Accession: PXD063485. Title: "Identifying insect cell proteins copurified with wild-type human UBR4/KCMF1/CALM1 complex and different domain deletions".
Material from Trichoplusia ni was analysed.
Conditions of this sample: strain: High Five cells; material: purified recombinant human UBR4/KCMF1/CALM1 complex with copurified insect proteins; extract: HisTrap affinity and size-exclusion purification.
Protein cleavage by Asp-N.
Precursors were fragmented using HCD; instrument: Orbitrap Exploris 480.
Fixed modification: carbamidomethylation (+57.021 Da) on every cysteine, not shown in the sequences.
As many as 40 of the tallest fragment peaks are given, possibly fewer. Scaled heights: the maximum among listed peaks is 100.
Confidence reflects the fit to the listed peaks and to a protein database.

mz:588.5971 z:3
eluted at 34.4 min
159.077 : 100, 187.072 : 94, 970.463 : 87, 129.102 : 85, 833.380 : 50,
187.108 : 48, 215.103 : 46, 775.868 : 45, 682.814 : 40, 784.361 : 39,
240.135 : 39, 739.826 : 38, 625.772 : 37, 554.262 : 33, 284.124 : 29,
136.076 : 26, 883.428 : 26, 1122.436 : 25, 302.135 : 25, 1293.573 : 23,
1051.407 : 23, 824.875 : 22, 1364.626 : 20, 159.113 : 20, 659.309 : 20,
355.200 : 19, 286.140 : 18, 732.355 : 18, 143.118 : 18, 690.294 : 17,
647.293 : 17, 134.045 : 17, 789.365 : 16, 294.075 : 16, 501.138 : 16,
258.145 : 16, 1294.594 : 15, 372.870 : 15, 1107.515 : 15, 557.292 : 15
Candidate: DAVVEKAEEEKAGNCD, probability 99%
PTMs: only the fixed ones; Calculated monoisotopic mass: 1762.7680 Da; Explained intensity: 34%; Bonds covered: 9 of 15; Protein: Uncharacterized protein LOC113501910 isoform X1 (LOC113501910, A0A7E5WED3); Position in protein: 52-67; Protein's organism: Trichoplusia ni; Stretches of unproven order: E8-N14
Annotated peaks:
mz,ion
159.077,a2
187.072,b2
739.826,y13^2+
625.772,y11^2+
1122.436,y10
1051.407,y9
824.875,y15^2+
286.140,b3
690.294,y12^2+
134.045,y1
789.365,y14^2+
294.075,y2
258.145,a3